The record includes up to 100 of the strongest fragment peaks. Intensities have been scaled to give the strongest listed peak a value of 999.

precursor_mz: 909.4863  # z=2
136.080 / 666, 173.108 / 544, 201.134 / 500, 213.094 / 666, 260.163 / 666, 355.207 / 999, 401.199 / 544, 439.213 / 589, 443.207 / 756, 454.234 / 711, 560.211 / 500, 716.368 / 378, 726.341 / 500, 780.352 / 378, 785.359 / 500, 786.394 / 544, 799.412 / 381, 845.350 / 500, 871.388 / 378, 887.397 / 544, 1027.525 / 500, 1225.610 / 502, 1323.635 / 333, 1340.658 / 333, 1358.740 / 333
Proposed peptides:
* ATLDPETGLLFLSLSLQ, 90%
Monoisotopic mass: 1816.9822 Da; Mass error: -13.3 ppm; Matched intensity: 15%; Precursor neutral mass: 1816.958 Da; Residues whose order the peaks leave open: A1-D4, P5-G8, L9-S13, L14-S15, L16-Q17
Assigned peaks: 260.16 y2, 401.20 b4, 785.36 b8, 1358.74 b13

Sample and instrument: Sampled organism(s): Homo sapiens. The peptides result from digestion with trypsin. Source instrument: TripleTOF 5600.